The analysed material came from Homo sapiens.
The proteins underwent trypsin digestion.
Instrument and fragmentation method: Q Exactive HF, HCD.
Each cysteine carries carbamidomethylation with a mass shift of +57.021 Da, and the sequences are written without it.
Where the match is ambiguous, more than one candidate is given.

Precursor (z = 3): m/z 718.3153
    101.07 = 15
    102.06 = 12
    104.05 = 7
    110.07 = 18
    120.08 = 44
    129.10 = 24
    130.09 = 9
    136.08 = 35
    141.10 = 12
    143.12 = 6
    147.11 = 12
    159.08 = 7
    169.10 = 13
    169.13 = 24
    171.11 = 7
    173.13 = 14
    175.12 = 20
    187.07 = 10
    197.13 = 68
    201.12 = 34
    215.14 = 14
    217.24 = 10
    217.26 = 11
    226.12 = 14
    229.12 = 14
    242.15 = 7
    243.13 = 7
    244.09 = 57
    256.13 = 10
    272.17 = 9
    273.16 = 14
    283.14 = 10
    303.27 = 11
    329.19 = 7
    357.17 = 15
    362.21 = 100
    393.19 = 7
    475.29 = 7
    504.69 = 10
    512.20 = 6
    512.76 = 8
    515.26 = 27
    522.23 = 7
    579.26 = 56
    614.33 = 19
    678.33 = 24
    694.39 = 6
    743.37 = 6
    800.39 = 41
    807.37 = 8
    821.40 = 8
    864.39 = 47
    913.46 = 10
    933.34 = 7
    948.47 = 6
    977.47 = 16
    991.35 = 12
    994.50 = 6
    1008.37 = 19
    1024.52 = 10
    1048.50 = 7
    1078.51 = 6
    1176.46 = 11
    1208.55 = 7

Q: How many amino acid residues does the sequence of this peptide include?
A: Residues: 20.

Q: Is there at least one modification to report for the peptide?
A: Yes: oxidation on M19.

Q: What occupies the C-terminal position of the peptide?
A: Residue: arginine (R).

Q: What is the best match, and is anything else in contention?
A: ELGDDCNFGPALGEVGEAM[Oxidation]R (confidence 99%)

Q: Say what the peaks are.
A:
579.26  y5
864.39  y8
120.08  Imm-F
800.39  y8-CH4SO
515.26  y5-CH4SO
678.33  y6
175.12  y1
1008.37  b9
614.33  y6-CH4SO
977.47  y9
357.17  int(VGEA)
226.12  int(GPA)
215.14  a2
102.06  a1
991.35  b9-NH3
1176.46  b11
807.37  y7
104.05  Imm-M
933.34  b8-H2O
243.13  b2
1048.50  y10
522.23  y4
242.15  int(ALG)
393.19  y3
743.37  y7-CH4SO
512.20  b5-H2O